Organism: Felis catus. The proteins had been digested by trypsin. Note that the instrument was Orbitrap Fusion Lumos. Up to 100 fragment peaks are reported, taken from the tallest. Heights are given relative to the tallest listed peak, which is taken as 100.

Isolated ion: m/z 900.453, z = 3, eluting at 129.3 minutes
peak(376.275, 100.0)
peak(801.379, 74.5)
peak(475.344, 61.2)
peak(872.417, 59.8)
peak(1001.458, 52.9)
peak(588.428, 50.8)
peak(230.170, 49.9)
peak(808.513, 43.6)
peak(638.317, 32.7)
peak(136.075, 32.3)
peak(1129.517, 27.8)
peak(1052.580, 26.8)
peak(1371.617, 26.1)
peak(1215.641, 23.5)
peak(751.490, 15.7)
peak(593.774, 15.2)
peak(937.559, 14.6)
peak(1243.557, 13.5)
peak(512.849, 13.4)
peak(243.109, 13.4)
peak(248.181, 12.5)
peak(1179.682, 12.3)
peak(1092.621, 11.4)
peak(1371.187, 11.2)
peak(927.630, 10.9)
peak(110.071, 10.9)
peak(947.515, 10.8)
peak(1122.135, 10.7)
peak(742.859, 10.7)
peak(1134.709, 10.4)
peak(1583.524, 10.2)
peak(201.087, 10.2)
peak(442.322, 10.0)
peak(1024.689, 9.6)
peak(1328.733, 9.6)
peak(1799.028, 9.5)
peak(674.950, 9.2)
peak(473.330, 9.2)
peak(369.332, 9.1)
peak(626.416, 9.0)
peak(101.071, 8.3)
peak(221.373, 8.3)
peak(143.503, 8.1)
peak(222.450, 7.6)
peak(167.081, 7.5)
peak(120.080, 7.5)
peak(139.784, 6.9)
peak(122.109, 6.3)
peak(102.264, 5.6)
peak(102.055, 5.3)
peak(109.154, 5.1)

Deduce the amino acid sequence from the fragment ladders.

The neutral mass is 2698.337 Da for the 3+ precursor at m/z 900.453.

Starting from water plus a proton (19.018), the y series reads from the C-terminus:
y1 376.275: +357.257 = K(+229.16)
y2 475.344: +99.069 = V
y3 588.428: +113.084 = L/I
y4 751.490: +163.062 = Y
y5 808.513: +57.023 = G
y6 937.559: +129.046 = E
y7 1052.580: +115.021 = D
y8 1215.641: +163.061 = Y
y9 1328.733: +113.092 = L/I
Beyond the last y ion, up to the whole peptide (MH+): 1370.61 = a gap (residues unknown)

b fragments, read from the N-terminus, starting with one proton (1.007):
b? 638.317: +637.310 = a gap (residues unknown)
b? 801.379: +163.062 = Y
b? 872.417: +71.038 = A
b? 1001.458: +129.041 = E
b? 1129.517: +128.059 = Q
b? 1243.557: +114.040 = tentatively N, or G + G
b? 1371.617: +128.060 = Q

So far the sequence reads (637.310 Da)YAEQ(114.040 Da)QLYDEGYLVK[TMT6plex], with masses in place of the unread parts. Read L as L or I.

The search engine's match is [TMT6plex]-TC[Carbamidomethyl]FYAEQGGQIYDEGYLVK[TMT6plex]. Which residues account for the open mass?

The gap of 637.310 is [TMT6plex]-TC[Carbamidomethyl]F, calculated 637.310.
The gap of 114.040 is GG, calculated 114.043.
The whole peptide comes to 2698.335 Da, against 2698.337 measured.

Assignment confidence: 99%
Peak annotations: 101.071 -> Imm-Q, 102.055 -> Imm-E, 120.080 -> Imm-F, 136.075 -> Imm-Y, 201.087 -> int. AE, 230.170 -> intact tag, 243.109 -> int. QGG, 376.275 -> y1, 475.344 -> y2, 588.428 -> y3, 638.317 -> b3, 751.490 -> y4, 801.379 -> b4, 808.513 -> y5, 872.417 -> b5, 937.559 -> y6, 1001.458 -> b6, 1052.580 -> y7, 1129.517 -> b7, 1215.641 -> y8, 1243.557 -> b9, 1328.733 -> y9, 1371.617 -> b10